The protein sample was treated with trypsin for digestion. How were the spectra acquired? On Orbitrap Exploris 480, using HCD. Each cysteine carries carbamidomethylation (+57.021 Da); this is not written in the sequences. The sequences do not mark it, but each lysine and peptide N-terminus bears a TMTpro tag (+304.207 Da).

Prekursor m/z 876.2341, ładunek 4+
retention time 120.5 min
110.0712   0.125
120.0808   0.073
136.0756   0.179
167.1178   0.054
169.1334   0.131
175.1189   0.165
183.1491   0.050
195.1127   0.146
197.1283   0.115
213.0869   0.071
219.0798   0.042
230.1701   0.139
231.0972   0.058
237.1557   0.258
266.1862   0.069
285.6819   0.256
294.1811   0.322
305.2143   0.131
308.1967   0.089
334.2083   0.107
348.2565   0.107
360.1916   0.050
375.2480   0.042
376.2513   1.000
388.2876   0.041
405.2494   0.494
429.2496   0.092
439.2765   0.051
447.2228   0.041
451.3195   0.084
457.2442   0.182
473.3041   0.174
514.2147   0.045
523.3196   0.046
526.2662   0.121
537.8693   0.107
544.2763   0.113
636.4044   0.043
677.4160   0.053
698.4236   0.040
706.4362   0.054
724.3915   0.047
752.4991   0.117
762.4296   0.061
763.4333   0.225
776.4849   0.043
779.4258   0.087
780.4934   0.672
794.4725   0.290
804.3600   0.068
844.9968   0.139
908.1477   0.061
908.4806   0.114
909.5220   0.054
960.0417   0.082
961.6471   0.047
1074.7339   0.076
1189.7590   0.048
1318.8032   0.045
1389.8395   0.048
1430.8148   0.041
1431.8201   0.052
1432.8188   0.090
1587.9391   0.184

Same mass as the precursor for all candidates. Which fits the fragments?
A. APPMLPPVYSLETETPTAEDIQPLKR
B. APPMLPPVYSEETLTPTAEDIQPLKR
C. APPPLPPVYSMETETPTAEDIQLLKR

Best fit: C
Ion matches (b and y): 3 for A, 3 for B and 16 for C.

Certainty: 99%
Identified fragments:
- 136.08: imm Y
- 167.12: internal PP-CO
- 169.13: internal PV-CO
- 175.12: y1
- 195.11: internal PP
- 197.13: internal PV
- 213.09: internal ET-H2O
- 219.08: internal SM
- 231.10: internal ET
- 294.18: internal PPV
- 305.21: cleaved tag
- 308.20: internal PPL
- 348.26: a1
- 360.19: internal PVY
- 376.25: b1
- 405.25: internal PPPL
- 447.22: internal PVYS
- 457.24: internal PPVY
- 473.30: b2
- 514.21: internal PTAED
- 537.87: y6++
- 544.28: internal PPVYS
- 752.50: a5
- 780.49: b5
- 794.47: y11++
- 845.00: y12++
- 908.15: y21+++
- 908.48: y21+++ M+1
- 909.52: y13++
- 960.04: y14++
- 961.65: y5
- 1074.73: y6
- 1189.76: y7
- 1318.80: y8
- 1389.84: y9
- 1587.94: y11